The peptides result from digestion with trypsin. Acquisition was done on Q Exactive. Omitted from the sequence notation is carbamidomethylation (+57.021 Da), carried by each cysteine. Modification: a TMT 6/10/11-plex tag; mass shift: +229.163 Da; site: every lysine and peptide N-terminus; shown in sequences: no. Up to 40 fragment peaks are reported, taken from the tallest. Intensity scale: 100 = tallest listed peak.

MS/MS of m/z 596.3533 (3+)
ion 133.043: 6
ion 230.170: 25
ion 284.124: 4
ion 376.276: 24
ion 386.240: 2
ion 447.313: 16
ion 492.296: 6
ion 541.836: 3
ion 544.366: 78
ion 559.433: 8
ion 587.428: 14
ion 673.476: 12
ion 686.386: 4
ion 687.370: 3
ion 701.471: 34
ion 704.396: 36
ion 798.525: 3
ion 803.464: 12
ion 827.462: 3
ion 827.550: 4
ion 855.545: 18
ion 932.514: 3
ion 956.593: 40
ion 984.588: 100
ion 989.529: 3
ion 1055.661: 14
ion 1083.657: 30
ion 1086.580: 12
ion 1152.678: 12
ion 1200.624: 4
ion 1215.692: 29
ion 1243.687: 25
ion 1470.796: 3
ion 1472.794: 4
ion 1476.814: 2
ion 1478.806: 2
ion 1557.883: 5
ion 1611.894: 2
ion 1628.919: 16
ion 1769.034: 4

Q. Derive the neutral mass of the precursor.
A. A neutral mass of 1786.038 Da follows from (m/z − 1.00728) × 3.

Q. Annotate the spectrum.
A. y1 (376.276) | y2 (447.313) | y3 (544.366) | y4 (704.396) | y5 (803.464) | y6 (932.514) | y7 (989.529) | y8 (1086.580) | y9 (1200.624) | b1 (587.428) | b2 (701.471) | b3 (798.525) | b4 (855.545) | b5 (984.588) | b6 (1083.657) | b7 (1243.687) | y4-H2O (686.386) | y4-NH3 (687.370) | a1 (559.433) | a2 (673.476) | a4 (827.550) | a5 (956.593) | a6 (1055.661) | a7 (1215.692) | internal PGE (284.124) | immonium C(cam) (133.043) | cleaved tag (230.170)

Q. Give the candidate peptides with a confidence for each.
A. KNPGEVCPAK 0.99

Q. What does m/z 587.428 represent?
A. mz=587.428; ion=b1; description=the first residue (K), charge 1+

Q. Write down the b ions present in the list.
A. b1, b2, b3, b4, b5, b6 and b7.